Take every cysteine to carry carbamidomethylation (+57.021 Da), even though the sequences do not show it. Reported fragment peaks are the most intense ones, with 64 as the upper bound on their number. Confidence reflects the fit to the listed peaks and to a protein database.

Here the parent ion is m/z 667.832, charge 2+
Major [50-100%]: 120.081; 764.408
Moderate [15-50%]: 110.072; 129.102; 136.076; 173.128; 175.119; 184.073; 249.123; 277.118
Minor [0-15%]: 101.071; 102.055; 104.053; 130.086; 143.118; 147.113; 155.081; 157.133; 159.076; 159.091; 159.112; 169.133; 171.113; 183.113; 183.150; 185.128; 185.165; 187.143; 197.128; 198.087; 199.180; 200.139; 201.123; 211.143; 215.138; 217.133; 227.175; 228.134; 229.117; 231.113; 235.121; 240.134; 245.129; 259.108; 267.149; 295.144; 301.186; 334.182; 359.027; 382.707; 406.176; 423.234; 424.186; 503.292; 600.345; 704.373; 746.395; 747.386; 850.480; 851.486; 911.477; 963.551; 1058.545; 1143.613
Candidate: EFFFPPFFTR (confidence 99%)
Modified residues: none | Molecular formula: C70H87N13O14 | Monoisotopic mass: 1333.6495 Da | Share of listed intensity explained: 52% | Bond coverage: 6 of 9 | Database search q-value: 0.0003 | From protein: ESCRT-II complex subunit VPS25 (NCU03898, F5HID6) | Position in protein: 38-47 | Protein's organism: Neurospora crassa | Neutral mass: 1333.649 Da | Stretches of unproven order: E1-F2, P6-F7, F8-T9
Fragment matches: 175.119 y1 +R | 423.234 y3 +FT | 334.182 y5^2 +PF | 764.408 y6 +P | 382.707 y6^2 | 911.477 y7 +F | 1058.545 y8 +F | 277.118 b2 +EF | 424.186 b3 +F | 746.395 y6-H2O | 747.386 y6-NH3 | 259.108 b2-H2O | 406.176 b3-H2O | 102.055 a1 | 249.123 a2 | 217.133 int. FP-CO | 245.129 int. FP | 267.149 int. FF-CO | 295.144 int. FF | 120.081 imm. F

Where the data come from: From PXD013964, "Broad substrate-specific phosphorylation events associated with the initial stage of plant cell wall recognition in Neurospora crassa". This one is from Neurospora crassa. Digestion of the proteins employed trypsin. Instrument for these spectra: Q Exactive.